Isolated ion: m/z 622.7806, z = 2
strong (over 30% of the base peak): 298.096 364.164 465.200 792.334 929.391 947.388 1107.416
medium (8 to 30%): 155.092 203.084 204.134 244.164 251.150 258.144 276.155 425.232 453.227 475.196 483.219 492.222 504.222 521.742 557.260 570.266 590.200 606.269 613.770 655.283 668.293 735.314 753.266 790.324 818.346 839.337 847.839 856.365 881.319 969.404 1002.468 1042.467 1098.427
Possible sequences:
1. MALHGEGSGEEK, probability 0.99
Theoretical neutral mass: 1243.5503 Da
Error: -2.9 ppm
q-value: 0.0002
Fragment ions: 203.084 is b2, 251.150 is internal-LH, 258.144 is y2-H2O, 276.155 is y2, 425.232 is a4, 453.227 is b4, 465.200 is y9^2, 521.742 is y10^2, 557.260 is y11^2, 606.269 is y6, 613.770 is precursor-H2O^2, 735.314 is y7, 792.334 is y8, 929.391 is y9, 969.404 is b10

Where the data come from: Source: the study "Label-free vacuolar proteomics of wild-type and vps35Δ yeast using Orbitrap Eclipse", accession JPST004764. Source species: Saccharomyces cerevisiae. The protease used was trypsin. Fragmentation: HCD; instrument: Orbitrap Eclipse.